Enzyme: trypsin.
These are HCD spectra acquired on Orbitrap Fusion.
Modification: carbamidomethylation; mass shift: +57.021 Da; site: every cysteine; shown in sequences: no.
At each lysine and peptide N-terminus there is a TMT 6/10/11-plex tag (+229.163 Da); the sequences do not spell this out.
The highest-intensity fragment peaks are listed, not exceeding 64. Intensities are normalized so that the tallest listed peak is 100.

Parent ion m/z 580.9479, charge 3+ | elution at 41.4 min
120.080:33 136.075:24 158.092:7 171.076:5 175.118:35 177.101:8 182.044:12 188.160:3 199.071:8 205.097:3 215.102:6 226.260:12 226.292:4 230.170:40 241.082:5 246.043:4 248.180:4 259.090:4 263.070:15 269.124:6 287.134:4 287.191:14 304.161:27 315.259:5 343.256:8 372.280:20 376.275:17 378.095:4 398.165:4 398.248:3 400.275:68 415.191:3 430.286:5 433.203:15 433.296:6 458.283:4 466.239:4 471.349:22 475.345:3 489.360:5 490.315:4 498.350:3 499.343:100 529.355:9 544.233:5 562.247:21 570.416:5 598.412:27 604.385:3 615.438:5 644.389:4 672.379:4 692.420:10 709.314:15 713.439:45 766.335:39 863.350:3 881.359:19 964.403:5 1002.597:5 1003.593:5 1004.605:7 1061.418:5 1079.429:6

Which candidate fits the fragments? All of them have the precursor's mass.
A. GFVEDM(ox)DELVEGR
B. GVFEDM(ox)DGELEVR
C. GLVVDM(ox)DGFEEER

C

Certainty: 99%
Peak annotations: 120.08: Imm-F; 158.09: y1-NH3+; 175.12: y1+; 177.10: internal-GF-CO; 205.10: internal-GF; 215.10: internal-VD; 230.17: intact tag; 241.08: internal-EE-H2O; 259.09: internal-EE; 263.07: internal-DM(ox); 287.13: y2-NH3+; 287.19: b1+; 304.16: y2+; 372.28: a2+; 378.10: internal-DM(ox)D; 400.28: b2+; 415.19: y3-H2O+; 433.20: y3+; 471.35: a3+; 499.34: b3+; 544.23: y4-H2O+; 562.25: y4+; 570.42: a4+; 598.41: b4+; 709.31: y5+; 713.44: b5+; 766.34: y6+; 863.35: y7-H2O+; 881.36: y7+; 964.40: y8-CH4SO+; 1079.43: y9-CH4SO+